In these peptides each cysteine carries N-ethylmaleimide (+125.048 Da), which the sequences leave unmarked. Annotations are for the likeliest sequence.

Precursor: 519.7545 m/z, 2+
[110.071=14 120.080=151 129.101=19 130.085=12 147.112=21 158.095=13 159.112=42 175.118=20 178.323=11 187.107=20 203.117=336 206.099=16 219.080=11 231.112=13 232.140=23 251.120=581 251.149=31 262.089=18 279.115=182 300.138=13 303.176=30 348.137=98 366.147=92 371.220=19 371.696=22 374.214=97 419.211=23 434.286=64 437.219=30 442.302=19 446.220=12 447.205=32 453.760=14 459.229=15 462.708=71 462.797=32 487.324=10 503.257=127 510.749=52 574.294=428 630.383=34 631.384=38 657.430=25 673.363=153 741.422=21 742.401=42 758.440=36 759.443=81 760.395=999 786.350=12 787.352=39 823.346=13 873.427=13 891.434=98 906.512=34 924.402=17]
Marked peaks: 175.118 y1, 232.140 y2, 303.176 y3, 374.214 y4, 503.257 y5, 574.294 y6, 673.363 y7, 760.395 y8, 891.434 y9, 446.220 y9^2+, 279.115 b2, 366.147 b3, 371.696 y8-H2O^2+, 873.427 y9-H2O, 437.219 y9-H2O^2+, 348.137 b3-H2O, 447.205 b4-H2O, 251.120 a2, 510.749 prec-H2O^2+, 159.112 int SV-CO, 187.107 int SV, 219.080 int MS, 120.080 immonium F
Proposed peptide: FMSVAEAAGR, probability 0.99
Modified residues: none
Elemental formula: C44H71N13O14S
Calculated monoisotopic mass: 1037.4964 Da
Mass error: -1.9 ppm
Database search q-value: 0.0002
Observed mass: 1037.494 Da

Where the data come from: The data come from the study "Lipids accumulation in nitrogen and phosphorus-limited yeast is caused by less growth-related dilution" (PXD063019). The study's record names Yarrowia lipolytica and Rhodotorula toruloides. Proteins were subjected to digestion with trypsin. MS/MS fragmentation: HCD.